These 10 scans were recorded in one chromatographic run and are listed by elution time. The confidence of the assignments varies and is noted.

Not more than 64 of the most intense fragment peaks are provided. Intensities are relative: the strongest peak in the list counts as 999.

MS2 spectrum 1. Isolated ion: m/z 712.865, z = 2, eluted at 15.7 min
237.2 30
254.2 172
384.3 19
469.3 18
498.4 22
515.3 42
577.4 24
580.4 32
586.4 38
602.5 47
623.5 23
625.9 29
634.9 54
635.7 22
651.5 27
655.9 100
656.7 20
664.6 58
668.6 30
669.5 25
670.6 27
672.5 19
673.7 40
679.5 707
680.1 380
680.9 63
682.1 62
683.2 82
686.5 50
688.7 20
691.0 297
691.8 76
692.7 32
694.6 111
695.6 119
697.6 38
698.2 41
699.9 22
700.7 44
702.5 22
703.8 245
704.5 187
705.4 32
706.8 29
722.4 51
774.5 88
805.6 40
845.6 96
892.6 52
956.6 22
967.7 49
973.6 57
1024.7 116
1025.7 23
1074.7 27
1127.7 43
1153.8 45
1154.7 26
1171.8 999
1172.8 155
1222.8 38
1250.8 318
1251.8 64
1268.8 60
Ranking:
#1 PRPTQAATSGGPER | 0.99
PTMs: none
Share of listed intensity explained: 52%
Residues whose order the peaks leave open: P12-E13
Peak annotations:
- b_2-NH3, 237.2
- b_2, 254.2
- y_3-NH3, 384.3
- y_5-NH3, 498.4
- y_5, 515.3
- b_5, 580.4
- y_12++, 586.4
- y_6, 602.5
- a_6, 623.5
- b_6, 651.5
- y_13++, 664.6
- y_7-NH3, 686.5
- a_7, 694.6
- prec-H2O++, 703.8
- b_7, 722.4
- y_8, 774.5
- b_8-H2O, 805.6
- y_9, 845.6
- b_9-H2O, 892.6
- y_10-NH3, 956.6
- b_10, 967.7
- y_10, 973.6
- b_11, 1024.7
- b_11 isotope, 1025.7
- y_11, 1074.7
- y_12-H2O, 1153.8
- y_12, 1171.8
- y_12 isotope, 1172.8
- b_13, 1250.8
- b_13 isotope, 1251.8

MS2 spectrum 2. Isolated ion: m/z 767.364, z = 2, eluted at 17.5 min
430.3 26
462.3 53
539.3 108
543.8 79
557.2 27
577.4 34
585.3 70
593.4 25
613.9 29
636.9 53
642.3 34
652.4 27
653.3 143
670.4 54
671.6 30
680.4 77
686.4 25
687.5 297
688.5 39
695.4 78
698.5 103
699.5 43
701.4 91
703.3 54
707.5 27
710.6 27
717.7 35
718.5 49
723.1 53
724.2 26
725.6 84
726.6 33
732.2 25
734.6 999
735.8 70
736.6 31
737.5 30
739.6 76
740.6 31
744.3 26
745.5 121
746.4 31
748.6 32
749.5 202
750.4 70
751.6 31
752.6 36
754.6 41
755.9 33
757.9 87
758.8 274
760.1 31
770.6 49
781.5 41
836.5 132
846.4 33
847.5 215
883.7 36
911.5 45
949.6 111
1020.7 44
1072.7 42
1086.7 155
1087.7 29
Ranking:
#1 SSSSVHLM(+15.99)PQSNNK via the M+2 peak | 0.45
Peak annotations:
- b_5-H2O, 430.3
- y_4, 462.3
- b_6, 585.3
- b_7-H2O, 680.4
- y_6, 687.5
- y_6 isotope, 688.5
- b_7, 698.5
- b_7 isotope, 699.5

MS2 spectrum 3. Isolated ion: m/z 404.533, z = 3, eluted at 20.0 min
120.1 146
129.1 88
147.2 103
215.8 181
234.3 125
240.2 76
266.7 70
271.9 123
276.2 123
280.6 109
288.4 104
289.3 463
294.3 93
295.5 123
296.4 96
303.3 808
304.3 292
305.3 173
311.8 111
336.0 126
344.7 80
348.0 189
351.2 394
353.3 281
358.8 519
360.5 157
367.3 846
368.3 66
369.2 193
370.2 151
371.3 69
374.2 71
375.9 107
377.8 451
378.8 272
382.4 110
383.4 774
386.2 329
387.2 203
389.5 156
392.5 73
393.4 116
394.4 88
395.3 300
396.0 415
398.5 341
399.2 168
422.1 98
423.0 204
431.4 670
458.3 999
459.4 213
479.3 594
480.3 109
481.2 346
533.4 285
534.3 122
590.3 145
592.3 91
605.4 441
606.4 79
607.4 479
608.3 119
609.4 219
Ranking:
#1 RN(+0.98)SVFQQGM(+15.99)K | 0.98
PTMs: deamidation on N2 and oxidation on M9
Share of listed intensity explained: 48%
Residues whose order the peaks leave open: R1-V4, G8-M9
Peak annotations:
- Imm-F, 120.1
- a_1 or y_1-H2O, 129.1
- y_1, 147.2
- y_4++, 240.2
- y_2-H2O, 276.2
- y_2 or b_5-H2O++, 294.3
- b_5++, 303.3
- y_3, 351.2
- b_6++, 367.3
- y_6++, 377.8
- prec-H2O+++, 398.5
- b_7++, 431.4
- b_4, 458.3
- b_4 isotope, 459.4
- y_4, 479.3
- y_4 isotope, 480.3
- b_9++, 533.4
- b_5, 605.4
- b_5 isotope, 606.4
- y_5, 607.4
- y_5 isotope, 608.3

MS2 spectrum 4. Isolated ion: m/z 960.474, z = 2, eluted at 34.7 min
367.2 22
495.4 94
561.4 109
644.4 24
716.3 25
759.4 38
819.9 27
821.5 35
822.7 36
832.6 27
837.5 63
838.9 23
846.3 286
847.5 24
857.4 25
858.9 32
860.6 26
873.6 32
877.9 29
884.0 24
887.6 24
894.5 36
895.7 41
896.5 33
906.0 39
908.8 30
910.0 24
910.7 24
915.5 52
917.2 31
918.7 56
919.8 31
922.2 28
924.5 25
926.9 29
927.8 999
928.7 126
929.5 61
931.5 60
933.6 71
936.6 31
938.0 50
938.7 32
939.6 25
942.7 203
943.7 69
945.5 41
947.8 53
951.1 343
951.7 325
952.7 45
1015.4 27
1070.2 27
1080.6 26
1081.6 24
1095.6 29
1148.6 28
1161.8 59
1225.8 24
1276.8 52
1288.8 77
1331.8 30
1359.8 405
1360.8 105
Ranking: unknown

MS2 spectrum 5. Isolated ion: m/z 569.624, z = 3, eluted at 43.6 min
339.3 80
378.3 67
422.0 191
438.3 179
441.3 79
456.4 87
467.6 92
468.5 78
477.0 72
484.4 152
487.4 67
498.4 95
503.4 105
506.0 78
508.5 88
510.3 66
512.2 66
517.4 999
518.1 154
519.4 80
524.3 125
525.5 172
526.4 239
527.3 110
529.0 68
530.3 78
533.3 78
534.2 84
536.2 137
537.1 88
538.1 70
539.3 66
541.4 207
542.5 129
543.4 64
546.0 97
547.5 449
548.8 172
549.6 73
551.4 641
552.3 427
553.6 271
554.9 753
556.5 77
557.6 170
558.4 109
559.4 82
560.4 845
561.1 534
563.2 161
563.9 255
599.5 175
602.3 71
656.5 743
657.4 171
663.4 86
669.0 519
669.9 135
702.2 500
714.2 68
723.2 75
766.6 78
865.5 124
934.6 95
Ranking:
#1 VYEETSGVSVGDPVLR | 0.90
PTMs: none
Share of listed intensity explained: 34%
Residues whose order the peaks leave open: V1-Y2, E3-G7, P13-R16
Peak annotations:
- y_7++, 378.3
- y_8++, 422.0
- b_9++, 477.0
- y_4, 484.4
- b_4-H2O, 503.4
- b_10-H2O++, 517.4
- b_10++, 526.4
- b_11-H2O++, 546.0
- b_11++, 554.9
- prec-H2O+++, 563.9
- y_5, 599.5
- y_6, 656.5
- y_6 isotope, 657.4
- y_14++, 723.2
- b_7, 766.6
- b_8, 865.5

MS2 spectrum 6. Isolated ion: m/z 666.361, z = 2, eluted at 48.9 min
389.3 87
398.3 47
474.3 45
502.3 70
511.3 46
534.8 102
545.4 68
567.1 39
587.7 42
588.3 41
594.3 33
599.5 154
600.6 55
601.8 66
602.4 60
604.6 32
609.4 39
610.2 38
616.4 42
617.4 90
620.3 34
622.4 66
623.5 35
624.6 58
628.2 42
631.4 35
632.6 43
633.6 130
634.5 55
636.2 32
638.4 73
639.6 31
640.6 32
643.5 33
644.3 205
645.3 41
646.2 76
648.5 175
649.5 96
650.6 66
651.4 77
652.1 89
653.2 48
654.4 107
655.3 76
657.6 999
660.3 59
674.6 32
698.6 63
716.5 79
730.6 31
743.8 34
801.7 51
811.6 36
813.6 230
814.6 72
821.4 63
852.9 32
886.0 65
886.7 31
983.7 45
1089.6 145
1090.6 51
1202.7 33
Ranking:
#1 QAM(+15.99)GLDVPIIEK via the M+2 peak | 0.70
Peak annotations:
- y_3, 389.3
- y_4, 502.3
- y_5, 599.5
- y_5 isotope, 600.6
- y_6, 698.6
- y_7, 813.6
- y_7 isotope, 814.6
- y_9, 983.7

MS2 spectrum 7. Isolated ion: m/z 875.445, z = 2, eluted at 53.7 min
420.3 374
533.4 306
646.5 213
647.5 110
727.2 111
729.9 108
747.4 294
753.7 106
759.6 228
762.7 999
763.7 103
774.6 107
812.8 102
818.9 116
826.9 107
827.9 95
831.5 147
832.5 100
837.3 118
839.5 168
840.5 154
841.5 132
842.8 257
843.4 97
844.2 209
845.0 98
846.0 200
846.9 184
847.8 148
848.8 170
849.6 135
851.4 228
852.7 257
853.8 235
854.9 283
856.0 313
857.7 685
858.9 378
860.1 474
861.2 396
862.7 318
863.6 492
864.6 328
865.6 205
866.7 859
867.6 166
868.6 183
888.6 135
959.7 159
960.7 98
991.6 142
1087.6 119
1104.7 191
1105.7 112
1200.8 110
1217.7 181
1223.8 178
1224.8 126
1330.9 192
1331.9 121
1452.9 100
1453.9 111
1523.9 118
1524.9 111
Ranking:
#1 LIANDDM(+15.99)AELLLGESK via the M+2 peak | 0.70
Peak annotations:
- y_4, 420.3
- y_5, 533.4
- y_6, 646.5
- y_6 isotope, 647.5
- y_7, 759.6
- b_8-NH3, 843.4
- y_8, 888.6
- y_9, 959.7
- y_9 isotope, 960.7

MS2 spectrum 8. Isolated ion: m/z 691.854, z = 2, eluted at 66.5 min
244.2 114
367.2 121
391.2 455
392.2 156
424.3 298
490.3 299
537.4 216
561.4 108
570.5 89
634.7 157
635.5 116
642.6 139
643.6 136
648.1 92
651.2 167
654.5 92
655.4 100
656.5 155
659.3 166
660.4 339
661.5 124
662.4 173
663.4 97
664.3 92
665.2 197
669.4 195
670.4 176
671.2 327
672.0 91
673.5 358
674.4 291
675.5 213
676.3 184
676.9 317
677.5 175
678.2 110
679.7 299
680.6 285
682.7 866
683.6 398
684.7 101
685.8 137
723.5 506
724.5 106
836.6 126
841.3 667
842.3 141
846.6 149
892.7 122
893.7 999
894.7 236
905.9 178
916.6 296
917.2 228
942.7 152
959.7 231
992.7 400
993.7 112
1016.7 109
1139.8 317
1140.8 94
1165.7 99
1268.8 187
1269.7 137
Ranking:
#1 NEFVGLWLGM(+15.99)AK via the M+2 peak | 0.95
PTMs: oxidation on M10
Share of listed intensity explained: 14%
Residues whose order the peaks leave open: N1-E2, G5-L6, M10-K12
Peak annotations:
- b_2, 244.2
- b_3, 391.2
- b_3 isotope, 392.2
- b_4, 490.3
- b_6, 660.4
- b_6 isotope, 661.5
- b_7, 846.6
- b_8, 959.7
- b_9, 1016.7

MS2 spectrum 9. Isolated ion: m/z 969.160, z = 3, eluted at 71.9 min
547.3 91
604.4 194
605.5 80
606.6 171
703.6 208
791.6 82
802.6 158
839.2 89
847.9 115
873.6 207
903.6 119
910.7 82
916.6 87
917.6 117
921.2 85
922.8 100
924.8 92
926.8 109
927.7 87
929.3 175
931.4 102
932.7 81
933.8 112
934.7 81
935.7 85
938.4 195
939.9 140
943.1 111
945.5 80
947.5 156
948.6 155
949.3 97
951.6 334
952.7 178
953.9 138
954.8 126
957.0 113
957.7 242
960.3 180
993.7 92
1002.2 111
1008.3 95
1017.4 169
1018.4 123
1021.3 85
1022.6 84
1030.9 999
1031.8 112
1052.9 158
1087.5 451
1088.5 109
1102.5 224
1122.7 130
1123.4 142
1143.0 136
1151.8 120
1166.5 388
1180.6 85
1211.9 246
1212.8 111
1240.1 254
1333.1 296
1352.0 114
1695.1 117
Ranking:
#1 LQDAFSAIGQNADLDLPQIAVVGGQSAGK + a sodium ion in place of a proton (+21.982 Da) (site open) | 0.90
Peak annotations:
- y_6, 547.3
- y_7, 604.4
- y_7 isotope, 605.5
- y_13++, 606.6
- y_8, 703.6
- b_15++, 791.6
- y_9, 802.6
- b_16-H2O++, 839.2
- y_10, 873.6
- b_9, 903.6
- y_19++, 938.4
- b_18-H2O++, 951.6
- y_20++, 1002.2
- b_19-H2O++, 1008.3
- b_19++, 1017.4
- y_21++, 1030.9
- b_20++, 1052.9
- y_22++, 1087.5
- b_21++, 1102.5
- y_23++, 1122.7
- b_22++, 1151.8
- y_24++, 1166.5
- b_23++, 1180.6
- y_13, 1211.9
- y_13 isotope, 1212.8
- y_25++, 1240.1
- y_27++, 1333.1
- b_27++, 1352.0
- b_16, 1695.1

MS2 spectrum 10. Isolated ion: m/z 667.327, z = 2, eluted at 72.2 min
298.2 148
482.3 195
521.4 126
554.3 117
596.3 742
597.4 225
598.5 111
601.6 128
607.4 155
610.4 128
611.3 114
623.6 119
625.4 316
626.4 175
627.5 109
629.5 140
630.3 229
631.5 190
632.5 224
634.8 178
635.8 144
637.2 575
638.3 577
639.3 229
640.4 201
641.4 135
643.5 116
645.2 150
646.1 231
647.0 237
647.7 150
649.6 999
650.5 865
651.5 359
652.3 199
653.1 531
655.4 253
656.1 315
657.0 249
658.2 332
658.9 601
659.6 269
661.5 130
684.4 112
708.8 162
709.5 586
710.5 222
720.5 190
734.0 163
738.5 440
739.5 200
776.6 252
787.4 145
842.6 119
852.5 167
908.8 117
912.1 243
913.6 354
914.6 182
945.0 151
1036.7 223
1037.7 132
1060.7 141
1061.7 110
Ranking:
#1 TTAFGFLNALC[+47.9847]K | 0.35
Peak annotations:
- y_2, 298.2
- y_4, 482.3
- y_5, 596.3
- y_5 isotope, 597.4
- b_6-H2O, 607.4
- b_6, 625.4
- prec-H2O++, 658.2
- y_6, 709.5
- y_6 isotope, 710.5
- b_7-H2O, 720.5
- b_7, 738.5
- b_7 isotope, 739.5
- b_8, 852.5
- y_8, 913.6
- y_8 isotope, 914.6
- b_10, 1036.7
- b_10 isotope, 1037.7
- y_9, 1060.7
- y_9 isotope, 1061.7

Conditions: Sample origin: Mus musculus. Recorded for this sample: strain: C57BL/6; material: brain cortex. Proteolytic enzyme: trypsin. Setup: Orbitrap Fusion Lumos, CID. Low-resolution MS/MS; allow 0.5 m/z on fragment masses.